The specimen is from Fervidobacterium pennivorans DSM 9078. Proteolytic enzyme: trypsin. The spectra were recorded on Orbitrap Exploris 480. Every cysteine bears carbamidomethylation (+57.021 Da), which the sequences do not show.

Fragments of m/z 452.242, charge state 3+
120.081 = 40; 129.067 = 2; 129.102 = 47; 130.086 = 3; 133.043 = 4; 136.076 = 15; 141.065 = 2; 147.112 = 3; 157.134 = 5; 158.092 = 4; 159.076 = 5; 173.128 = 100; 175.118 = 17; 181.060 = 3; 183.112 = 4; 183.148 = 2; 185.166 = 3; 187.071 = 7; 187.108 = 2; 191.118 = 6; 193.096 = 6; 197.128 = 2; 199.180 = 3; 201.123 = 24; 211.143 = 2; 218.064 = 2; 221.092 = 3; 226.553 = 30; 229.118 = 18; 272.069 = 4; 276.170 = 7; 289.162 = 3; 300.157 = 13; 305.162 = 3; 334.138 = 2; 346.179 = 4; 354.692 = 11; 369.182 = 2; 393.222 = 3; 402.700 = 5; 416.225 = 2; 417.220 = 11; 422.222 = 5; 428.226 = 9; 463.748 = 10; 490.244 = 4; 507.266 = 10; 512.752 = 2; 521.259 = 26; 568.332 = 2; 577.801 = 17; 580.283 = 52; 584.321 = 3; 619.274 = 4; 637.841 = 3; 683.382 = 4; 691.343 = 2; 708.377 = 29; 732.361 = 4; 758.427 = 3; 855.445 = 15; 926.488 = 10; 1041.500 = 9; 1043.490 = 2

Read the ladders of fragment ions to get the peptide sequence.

A precursor at m/z 452.242 with charge 3+ means a neutral mass of 1353.704 Da.

y ladder, starting at 19.018 for water plus a proton, read from the C-terminus:
y1 175.118: +156.100 = R
y2 289.162: +114.044 = N
y3 417.220: +128.058 = Q
y4 580.283: +163.063 = Y
y5 708.377: +128.094 = K
y6 855.445: +147.068 = F
y7 926.488: +71.043 = A
y8 1041.500: +115.012 = D
The gap from the last y ion to the whole peptide (MH+) is 313.21, which corresponds to a gap (residues unknown)

Result: <gap 313.21>DAFKYQNR, incomplete where a mass is shown.

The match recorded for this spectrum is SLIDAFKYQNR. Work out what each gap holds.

313.21: SLI, 313.200 by calculation
Calculated mass 1353.704 Da; observed 1353.704 Da.

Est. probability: 0.99
Fragment matches: a2 at 173.128 | y4 at 580.283 | imm(F) at 120.081 | y5 at 708.377 | y8++ at 521.259 | b2 at 201.123 | internal ID at 229.118 | y9++ at 577.801 | y1 at 175.118 | y6 at 855.445 | imm(Y) at 136.076 | internal IDA at 300.157 | y5++ at 354.692 | y3 at 417.220 | y7++ at 463.748 | y7 at 926.488 | y8 at 1041.500 | y6++ at 428.226 | internal DA at 187.071 | internal FK at 276.170 | internal DA-CO at 159.076 | y1-NH3 at 158.092 | y5-NH3++ at 346.179 | b2-H2O at 183.112 | y2 at 289.162 | internal DAF at 334.138
Another precursor seems to contribute: KVM[Oxidation]EDILNAFR (3+), giving y3 at 393.222 | y4 at 507.266 | b5 at 619.274 | b6 at 732.361